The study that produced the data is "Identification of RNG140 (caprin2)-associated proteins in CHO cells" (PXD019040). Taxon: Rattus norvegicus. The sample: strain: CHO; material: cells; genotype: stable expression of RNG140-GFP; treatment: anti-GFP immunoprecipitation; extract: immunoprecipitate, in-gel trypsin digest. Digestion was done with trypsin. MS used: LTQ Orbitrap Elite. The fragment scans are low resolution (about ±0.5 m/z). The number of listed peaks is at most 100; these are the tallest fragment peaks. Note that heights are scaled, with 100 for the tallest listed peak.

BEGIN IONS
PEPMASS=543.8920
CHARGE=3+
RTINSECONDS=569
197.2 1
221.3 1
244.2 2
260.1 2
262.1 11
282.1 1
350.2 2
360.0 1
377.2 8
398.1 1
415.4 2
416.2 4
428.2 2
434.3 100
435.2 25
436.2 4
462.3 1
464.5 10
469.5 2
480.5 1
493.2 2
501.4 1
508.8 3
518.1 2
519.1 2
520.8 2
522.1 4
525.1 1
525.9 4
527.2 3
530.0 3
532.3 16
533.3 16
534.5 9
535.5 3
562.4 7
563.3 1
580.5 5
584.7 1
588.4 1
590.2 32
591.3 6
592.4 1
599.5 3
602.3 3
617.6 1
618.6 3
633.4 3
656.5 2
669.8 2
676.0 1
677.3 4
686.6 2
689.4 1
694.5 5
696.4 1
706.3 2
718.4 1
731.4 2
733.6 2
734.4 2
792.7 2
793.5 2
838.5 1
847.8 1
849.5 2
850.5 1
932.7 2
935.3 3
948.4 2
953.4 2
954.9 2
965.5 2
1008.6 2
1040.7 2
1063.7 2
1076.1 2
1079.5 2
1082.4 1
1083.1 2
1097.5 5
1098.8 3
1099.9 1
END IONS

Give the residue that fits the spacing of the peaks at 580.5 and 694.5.
For a gap of 114.0, the match is asparagine (N), with residue mass 114.0.

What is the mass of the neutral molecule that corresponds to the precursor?
Taking the proton mass 1.00728 off the m/z and then multiplying by 3 gives 1628.654 Da.

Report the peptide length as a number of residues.
Peptide length = 16 residues.

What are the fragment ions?
  262.1 y_2 +SR
  377.2 y_3 +D
  434.3 y_4 +G
  533.3 y_5 +V
  590.2 y_6 +G
  525.9 y_11 2+
  580.5 b_5
  694.5 b_6 +N
  953.4 b_9 +SGD
  520.8 b_10 2+ +S
  1097.5 b_11 +G
  244.2 y_2-H2O
  562.4 b_5-H2O
  1079.5 b_11-H2O
  435.2 y_4 13C
  563.3 b_5-H2O 13C
  591.3 y_6 13C

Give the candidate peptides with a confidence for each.
1) DSETFNSGDSGVGDSR (0.99)

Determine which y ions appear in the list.
y2, y3, y4, y5, y6 and y11.

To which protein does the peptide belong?
Caprin family member 2 (Caprin2, A0ABK0M449), residues 945 to 960.

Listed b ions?
b5, b6, b9, b10 and b11.